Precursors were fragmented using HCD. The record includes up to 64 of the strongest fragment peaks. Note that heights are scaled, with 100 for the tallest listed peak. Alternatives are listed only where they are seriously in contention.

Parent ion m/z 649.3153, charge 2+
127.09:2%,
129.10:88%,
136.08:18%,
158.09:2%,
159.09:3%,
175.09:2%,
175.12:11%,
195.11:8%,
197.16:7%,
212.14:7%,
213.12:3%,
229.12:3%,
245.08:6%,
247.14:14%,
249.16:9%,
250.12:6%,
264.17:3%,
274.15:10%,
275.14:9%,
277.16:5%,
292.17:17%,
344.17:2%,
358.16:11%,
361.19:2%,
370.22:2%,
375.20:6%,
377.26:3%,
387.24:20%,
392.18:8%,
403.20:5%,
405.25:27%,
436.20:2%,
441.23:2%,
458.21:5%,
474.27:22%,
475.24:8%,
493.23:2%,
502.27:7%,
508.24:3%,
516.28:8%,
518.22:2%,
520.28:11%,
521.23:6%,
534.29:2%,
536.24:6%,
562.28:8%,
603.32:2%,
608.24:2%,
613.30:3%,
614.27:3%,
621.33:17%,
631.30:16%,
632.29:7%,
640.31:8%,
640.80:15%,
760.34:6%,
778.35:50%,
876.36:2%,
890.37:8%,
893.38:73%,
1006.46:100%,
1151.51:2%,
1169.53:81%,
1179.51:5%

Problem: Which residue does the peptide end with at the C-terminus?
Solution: It is arginine (R).

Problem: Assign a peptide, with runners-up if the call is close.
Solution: KYLDESSGGWR
Confidence: almost certain, 99%
Alternatives: nothing close

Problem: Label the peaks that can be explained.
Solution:
y9 1006.46
y10 1169.53
y8 893.38
y7 778.35
b3 405.25
b3-H2O 387.24
imm Y 136.08
b2 292.17
b5-H2O 631.30
parent-NH3++ 640.80
y1 175.12
int LDE 358.16
b4 520.28
b2-H2O 274.15
b2-NH3 275.14
int YL-CO 249.16
parent-H2O++ 640.31
y5 562.28
int YLD 392.18
y4 475.24
b5-NH3 632.29
b4-H2O 502.27
y7-H2O 760.34
int YLDE 521.23
int DE 245.08
y4-NH3 458.21
int YL 277.16
a3 377.26
imm W 159.09
int LD 229.12
a2 264.17
y1-NH3 158.09
y2-NH3 344.17
y10-H2O 1151.51